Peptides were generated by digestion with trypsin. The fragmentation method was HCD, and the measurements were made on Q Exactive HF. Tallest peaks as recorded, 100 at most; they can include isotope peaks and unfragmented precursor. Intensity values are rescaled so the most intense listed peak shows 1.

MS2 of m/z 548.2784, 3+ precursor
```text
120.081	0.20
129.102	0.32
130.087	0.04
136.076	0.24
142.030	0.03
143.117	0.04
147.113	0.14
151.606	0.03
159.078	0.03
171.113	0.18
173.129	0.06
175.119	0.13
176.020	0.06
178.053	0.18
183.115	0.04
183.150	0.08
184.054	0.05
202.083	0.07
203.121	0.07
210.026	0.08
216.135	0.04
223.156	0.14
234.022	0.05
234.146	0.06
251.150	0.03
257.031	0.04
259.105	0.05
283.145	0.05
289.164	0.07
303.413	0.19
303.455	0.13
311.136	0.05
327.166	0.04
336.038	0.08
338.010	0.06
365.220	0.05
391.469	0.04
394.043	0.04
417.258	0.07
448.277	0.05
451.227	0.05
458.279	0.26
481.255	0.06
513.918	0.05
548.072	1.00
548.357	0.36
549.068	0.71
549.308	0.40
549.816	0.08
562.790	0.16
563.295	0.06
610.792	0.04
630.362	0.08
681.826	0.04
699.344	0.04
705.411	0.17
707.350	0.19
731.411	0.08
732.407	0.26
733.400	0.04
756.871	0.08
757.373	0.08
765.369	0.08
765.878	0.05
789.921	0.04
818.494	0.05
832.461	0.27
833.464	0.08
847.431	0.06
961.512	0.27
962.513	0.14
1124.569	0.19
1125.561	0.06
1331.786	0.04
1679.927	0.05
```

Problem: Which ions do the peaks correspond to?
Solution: 832.461 y7; 961.512 y8; 136.076 imm(Y); 120.081 imm(F); 1124.569 y9; 171.113 b2; 562.790 y9++; 962.513 y8 isotope; 175.119 y1; 757.373 y13-NH3++ isotope; 833.464 y7 isotope; 765.369 y13++; 630.362 y5; 756.871 y13-NH3++; 731.411 y6; 417.258 y3; 289.164 y2; 481.255 y8++; 563.295 y9++ isotope; 259.105 GSN internal; 143.117 a2

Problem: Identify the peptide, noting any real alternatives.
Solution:
#1 IGSNFYETTNVKNR, probability 99%

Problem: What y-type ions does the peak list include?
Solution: y1, y2, y3, y5, y6, y7, y8, y9 and y13.

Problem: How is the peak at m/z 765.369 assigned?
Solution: The ion at m/z 765.369 is y13++, corresponding to the last 13 residues (GSNFYETTNVKNR), charge 2+.